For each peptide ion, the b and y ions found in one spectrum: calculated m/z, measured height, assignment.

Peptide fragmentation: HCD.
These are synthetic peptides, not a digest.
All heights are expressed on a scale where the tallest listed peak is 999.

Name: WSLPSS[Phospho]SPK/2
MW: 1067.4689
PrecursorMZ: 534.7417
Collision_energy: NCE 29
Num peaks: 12
147.113 100 y1
244.166 120 y2
274.119 539 b2
331.198 90 y3
341.644 370 y6^2
387.203 40 b3
398.186 100 y7^2
484.255 20 b4
498.196 30 y4
682.281 999 y6
795.365 300 y7
882.397 300 y8

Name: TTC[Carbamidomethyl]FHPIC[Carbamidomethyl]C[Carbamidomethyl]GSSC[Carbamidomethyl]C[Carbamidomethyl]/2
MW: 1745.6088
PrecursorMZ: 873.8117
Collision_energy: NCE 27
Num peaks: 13
179.048 789 y1
203.103 90 b2
339.079 999 y2
426.111 220 y3
647.261 509 b5
704.776 80 b12^2
857.397 370 b7
1017.428 160 b8
1177.459 130 b9
1234.480 170 b10
1321.512 310 b11
1408.544 320 b12
1568.575 120 b13

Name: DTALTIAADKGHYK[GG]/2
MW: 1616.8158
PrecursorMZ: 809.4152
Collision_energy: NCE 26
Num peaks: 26
261.156 210 y1
288.119 350 b3
401.203 170 b4
424.219 380 y2
502.251 340 b5
558.793 60 y9^2
561.278 70 y3
597.809 100 b12^2
609.317 230 y10^2
615.335 120 b6
618.299 170 y4
665.859 210 y11^2
679.341 70 b13^2
686.372 120 b7
701.378 170 y12^2
746.394 200 y5
861.421 310 y6
932.458 470 y7
1000.531 40 b10
1003.496 999 y8
1057.552 50 b11
1116.580 480 y9
1194.611 280 b12
1217.627 559 y10
1330.711 80 y11
1357.675 140 b13

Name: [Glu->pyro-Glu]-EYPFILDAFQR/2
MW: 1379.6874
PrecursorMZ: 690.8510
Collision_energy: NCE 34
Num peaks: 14
175.119 100 y1
275.103 20 b2
303.178 50 y2
372.155 539 b3
450.246 80 y3
519.224 220 b4
521.283 450 y4
553.803 90 y9^2
632.308 40 b5
636.310 609 y5
749.394 999 y6
862.478 470 y7
1009.547 230 y8
1106.599 40 y9

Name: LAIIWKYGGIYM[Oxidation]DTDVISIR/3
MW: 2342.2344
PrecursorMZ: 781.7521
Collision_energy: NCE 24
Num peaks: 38
175.119 70 y1
185.128 390 b2
288.203 50 y2
298.213 589 b3
375.235 220 y3
411.297 190 b4
488.319 190 y4
533.266 100 y9^2
558.334 20 b10^2
587.388 130 y5
597.376 100 b5
614.798 370 y10^2
639.866 10 b11^2
702.414 230 y6
713.384 30 b12^2
725.471 30 b6
728.361 20 y13^2
803.462 170 y7
809.893 60 y14^2
821.421 30 b14^2
873.940 370 y15^2
878.934 40 b15^2
888.534 50 b7
918.489 390 y8
928.469 30 b16^2
945.556 30 b8
966.980 999 y16^2
1002.577 60 b9
1023.522 619 y17^2
1028.527 20 b18^2
1065.525 170 y9
1080.064 320 y18^2
1115.661 150 b10
1228.588 90 y10
1278.724 60 b11
1398.693 20 y12
1455.715 20 y13
1618.778 30 y14

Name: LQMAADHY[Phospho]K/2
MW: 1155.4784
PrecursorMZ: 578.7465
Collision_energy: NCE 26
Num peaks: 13
147.113 40 y1
242.150 609 b2
373.190 90 b3
390.142 90 y2
392.655 10 y6^2
444.228 20 b4
458.175 110 y7^2
522.204 180 y8^2
527.201 140 y3
642.228 90 y4
713.265 190 y5
784.303 340 y6
915.343 999 y7

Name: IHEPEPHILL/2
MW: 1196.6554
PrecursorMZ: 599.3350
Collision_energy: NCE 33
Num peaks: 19
132.102 10 y1
245.186 70 y2
251.150 789 b2
358.270 10 y3
380.193 619 b3
420.704 999 b7^2
477.246 230 b4
495.329 30 y4
533.788 40 b9^2
542.793 60 y9^2
592.382 280 y5
606.288 150 b5
703.341 220 b6
721.424 10 y6
818.477 170 y7
840.400 210 b7
947.520 60 y8
953.484 20 b8
1084.579 20 y9

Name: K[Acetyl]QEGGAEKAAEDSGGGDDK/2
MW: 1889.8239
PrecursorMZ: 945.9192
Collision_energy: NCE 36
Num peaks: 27
147.113 320 y1
262.140 809 y2
299.171 999 b2
377.167 170 y3
428.214 400 b3
434.188 230 y4
485.235 80 b4
491.210 300 y5
548.231 400 y6
613.294 60 b6
635.263 969 y7
732.316 200 y16^2
742.337 130 b7
750.290 470 y8
796.837 50 y17^2
879.333 350 y9
941.469 150 b9
950.370 739 y10
1012.506 130 b10
1021.407 819 y11
1149.502 400 y12
1256.575 120 b12
1278.544 230 y13
1349.582 60 y14
1406.603 120 y15
1463.625 260 y16
1592.667 220 y17

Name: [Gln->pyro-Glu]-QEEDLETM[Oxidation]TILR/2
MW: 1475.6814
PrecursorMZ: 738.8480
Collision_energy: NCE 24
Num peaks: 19
175.119 270 y1
241.082 110 b2
288.203 340 y2
370.124 120 b3
401.287 110 y3
485.151 989 b4
496.776 90 y8^2
502.335 250 y4
554.289 60 y9^2
598.235 380 b5
618.811 60 y10^2
649.370 250 y5
727.278 180 b6
750.418 999 y6
828.326 70 b7
879.460 999 y7
992.544 170 y8
1076.409 30 b9
1107.571 70 y9

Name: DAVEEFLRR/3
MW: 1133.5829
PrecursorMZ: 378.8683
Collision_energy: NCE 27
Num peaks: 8
175.119 240 y1
187.071 140 b2
296.190 60 y4^2
360.711 170 y5^2
425.233 729 y6^2
474.767 999 y7^2
510.285 100 y8^2
720.415 30 y5

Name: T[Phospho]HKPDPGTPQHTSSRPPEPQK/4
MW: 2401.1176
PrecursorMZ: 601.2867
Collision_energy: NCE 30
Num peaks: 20
147.113 200 y1
319.080 40 b2
372.224 170 y3
421.886 100 y11^3
496.923 599 y13^3
513.272 90 y9^2
563.796 170 y10^2
581.964 999 y16^3
602.276 599 b16^3
632.326 390 y11^2
652.657 450 y18^3
695.372 300 y6
696.355 140 y12^2
744.881 669 y13^2
823.916 90 y15^2
872.442 539 y16^2
929.956 70 y17^2
978.482 30 y18^2
1025.537 40 y9
1126.585 70 y10

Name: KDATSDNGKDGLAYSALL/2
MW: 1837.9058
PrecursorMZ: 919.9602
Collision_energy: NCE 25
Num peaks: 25
244.129 60 b2
245.186 90 y2
315.166 70 b3
316.223 20 y3
403.255 20 y4
416.214 60 b4
503.246 40 b5
566.318 60 y5
601.786 20 b12^2
618.273 160 b6
637.305 40 b13^2
718.836 150 b14^2
732.316 70 b7
762.352 200 b15^2
797.871 699 b16^2
807.461 30 y8
854.413 999 b17^2
917.432 60 b9
922.488 20 y9
1032.459 60 b10
1107.604 30 y11
1202.565 80 b12
1221.647 40 y12
1273.602 90 b13
1436.665 40 b14